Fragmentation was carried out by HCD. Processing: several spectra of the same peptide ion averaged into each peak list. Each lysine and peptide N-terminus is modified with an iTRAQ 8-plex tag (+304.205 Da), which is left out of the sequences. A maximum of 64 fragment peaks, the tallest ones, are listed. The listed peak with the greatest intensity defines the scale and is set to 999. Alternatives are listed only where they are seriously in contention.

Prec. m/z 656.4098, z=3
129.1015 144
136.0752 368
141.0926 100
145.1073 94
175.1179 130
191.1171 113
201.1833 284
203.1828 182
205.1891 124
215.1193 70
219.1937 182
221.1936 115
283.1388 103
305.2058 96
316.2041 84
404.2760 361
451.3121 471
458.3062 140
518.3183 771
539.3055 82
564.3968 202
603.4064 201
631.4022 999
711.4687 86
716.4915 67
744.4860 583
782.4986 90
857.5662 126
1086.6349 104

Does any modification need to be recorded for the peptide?
No, none.

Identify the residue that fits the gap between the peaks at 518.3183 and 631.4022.
The two peaks differ by 113.0839; this matches leucine or isoleucine (L/I), residue mass 113.0841.

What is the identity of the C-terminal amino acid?
K, that is, lysine.

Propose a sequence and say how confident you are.
VNLIIGDGVAFLK
Certainty: 0.99

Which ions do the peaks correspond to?
305.2058 = intact tag, 404.2760 = b1, 451.3121 = y1, 518.3183 = b2, 564.3968 = y2, 603.4064 = a3, 631.4022 = b3, 711.4687 = y3, 716.4915 = a4, 744.4860 = b4, 782.4986 = y4, 857.5662 = b5, 1086.6349 = b8